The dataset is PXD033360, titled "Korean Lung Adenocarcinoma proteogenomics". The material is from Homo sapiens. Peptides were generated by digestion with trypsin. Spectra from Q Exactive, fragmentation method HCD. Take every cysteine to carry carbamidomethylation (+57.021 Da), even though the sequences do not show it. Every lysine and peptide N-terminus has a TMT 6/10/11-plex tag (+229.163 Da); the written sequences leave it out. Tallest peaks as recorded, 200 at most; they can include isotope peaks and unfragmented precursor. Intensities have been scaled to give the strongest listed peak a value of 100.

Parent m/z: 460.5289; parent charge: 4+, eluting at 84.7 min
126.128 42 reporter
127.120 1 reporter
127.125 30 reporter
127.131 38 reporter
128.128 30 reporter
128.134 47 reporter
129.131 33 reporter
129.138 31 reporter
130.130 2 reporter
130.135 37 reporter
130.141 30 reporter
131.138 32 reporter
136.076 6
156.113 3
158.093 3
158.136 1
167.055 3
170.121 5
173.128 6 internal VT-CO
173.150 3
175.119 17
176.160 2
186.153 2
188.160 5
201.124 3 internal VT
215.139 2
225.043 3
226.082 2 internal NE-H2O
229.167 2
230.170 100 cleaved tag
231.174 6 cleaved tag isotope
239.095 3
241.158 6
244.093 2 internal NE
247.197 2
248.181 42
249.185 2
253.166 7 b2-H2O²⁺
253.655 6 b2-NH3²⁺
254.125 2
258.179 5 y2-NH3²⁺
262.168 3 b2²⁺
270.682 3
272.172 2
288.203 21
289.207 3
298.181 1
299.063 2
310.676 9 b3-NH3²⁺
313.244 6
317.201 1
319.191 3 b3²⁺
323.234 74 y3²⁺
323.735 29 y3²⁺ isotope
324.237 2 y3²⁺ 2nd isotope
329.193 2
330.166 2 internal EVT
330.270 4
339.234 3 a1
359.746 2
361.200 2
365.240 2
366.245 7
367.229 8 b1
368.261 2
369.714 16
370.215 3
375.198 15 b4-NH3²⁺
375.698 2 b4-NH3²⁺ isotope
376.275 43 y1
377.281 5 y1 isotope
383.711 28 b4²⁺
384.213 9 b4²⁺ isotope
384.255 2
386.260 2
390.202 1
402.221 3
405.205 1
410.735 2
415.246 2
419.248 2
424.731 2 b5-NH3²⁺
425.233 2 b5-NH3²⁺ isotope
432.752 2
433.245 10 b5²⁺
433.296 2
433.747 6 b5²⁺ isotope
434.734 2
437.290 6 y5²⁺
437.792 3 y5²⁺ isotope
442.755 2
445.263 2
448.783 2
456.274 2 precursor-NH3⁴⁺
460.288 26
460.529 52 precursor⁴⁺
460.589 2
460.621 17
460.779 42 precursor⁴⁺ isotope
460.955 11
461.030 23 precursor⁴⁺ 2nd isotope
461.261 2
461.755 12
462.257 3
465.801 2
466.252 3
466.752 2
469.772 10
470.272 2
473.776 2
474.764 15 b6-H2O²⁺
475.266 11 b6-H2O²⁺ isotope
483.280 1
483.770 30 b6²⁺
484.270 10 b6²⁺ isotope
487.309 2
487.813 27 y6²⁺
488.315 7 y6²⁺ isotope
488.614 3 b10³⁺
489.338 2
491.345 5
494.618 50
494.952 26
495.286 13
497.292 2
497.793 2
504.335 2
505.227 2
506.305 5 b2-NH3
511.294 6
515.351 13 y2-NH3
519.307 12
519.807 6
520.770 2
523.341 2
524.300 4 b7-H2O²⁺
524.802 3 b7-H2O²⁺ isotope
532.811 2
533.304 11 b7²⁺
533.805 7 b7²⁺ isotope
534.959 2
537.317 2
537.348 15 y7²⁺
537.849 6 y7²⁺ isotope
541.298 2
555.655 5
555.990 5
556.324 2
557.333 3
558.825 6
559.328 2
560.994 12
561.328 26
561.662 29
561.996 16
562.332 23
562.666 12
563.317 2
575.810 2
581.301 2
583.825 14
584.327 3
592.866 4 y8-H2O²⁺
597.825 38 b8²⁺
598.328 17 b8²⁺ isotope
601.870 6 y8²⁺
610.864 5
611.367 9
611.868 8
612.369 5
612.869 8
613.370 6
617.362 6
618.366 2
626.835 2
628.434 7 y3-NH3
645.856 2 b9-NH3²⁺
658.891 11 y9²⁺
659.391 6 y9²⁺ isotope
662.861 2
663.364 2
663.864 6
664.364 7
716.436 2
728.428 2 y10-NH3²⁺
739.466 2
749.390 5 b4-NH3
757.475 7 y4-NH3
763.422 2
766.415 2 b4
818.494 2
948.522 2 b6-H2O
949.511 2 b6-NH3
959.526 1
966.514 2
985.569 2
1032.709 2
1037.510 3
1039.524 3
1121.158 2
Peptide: HRNEVTVELRK (confidence 99%)
Precursor mass error: -1.5 ppm | Explained intensity: 62% | From protein: Importin subunit alpha-4 (KPNA3, O00505) | Order not fixed by the main ion series: L9-R10